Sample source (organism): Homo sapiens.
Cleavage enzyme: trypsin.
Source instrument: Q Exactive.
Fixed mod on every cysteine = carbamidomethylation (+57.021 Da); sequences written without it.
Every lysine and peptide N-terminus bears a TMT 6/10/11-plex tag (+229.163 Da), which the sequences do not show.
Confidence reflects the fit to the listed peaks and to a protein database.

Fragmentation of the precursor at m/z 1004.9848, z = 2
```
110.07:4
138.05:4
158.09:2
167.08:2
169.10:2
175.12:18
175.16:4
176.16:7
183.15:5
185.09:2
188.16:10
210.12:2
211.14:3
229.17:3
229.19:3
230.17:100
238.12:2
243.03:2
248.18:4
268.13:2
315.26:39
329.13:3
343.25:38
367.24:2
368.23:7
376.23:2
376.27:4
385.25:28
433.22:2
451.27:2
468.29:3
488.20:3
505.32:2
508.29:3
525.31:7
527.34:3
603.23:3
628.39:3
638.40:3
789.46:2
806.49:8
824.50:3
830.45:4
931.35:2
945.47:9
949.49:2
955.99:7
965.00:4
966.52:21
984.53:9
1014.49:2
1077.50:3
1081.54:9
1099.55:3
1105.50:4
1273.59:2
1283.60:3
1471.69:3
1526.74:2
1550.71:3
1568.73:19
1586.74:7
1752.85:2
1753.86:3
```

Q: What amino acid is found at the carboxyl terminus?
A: R (arginine).

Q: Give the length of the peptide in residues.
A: 16 residues long.

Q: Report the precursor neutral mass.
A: Neutral mass = 2 × (m/z − 1.00728) = 2007.955 Da.

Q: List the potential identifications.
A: LPSTSDDCPAIGT[Phospho]PLR (prob. 99%)

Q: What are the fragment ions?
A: y1+ = 175.12, y3+ = 385.25, b1+ = 343.25, b3+ = 527.34, b4+ = 628.39, b6+ = 830.45, b7+ = 945.47, b8+ = 1105.50, b10+ = 1273.59, y1-NH3+ = 158.09, y3-H2O+ = 367.24, y3-NH3+ = 368.23, y4-H3PO4+ = 468.29, y5-H3PO4+ = 525.31, y6-H3PO4+ = 638.40, y8-H3PO4+ = 806.49, y9-H3PO4+ = 966.52, y10-H3PO4+ = 1081.54, y12-H3PO4+ = 1283.60, y14-H3PO4+ = 1471.69, y15-H3PO4+ = 1568.73, b13-H3PO4+ = 1526.74, a1+ = 315.26, a8+ = 1077.50, prec-H3PO4++ = 955.99, internal PS-H2O = 167.08, internal PA = 169.10, internal PL-CO = 183.15, internal PS = 185.09, internal PL = 211.14, internal CPA = 329.13, internal PSTSD = 488.20, internal PSTSDD = 603.23, tag ion = 230.17

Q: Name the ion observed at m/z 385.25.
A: Peak at m/z 385.25, assigned y3+: the last 3 residues (PLR), charge 1+.

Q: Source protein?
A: Mediator of RNA polymerase II transcription subunit 1 (MED1, Q15648), residues 793 to 808.

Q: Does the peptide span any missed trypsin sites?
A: Zero missed sites.

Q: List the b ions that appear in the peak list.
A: b1, b3, b4, b6, b7, b8 and b10.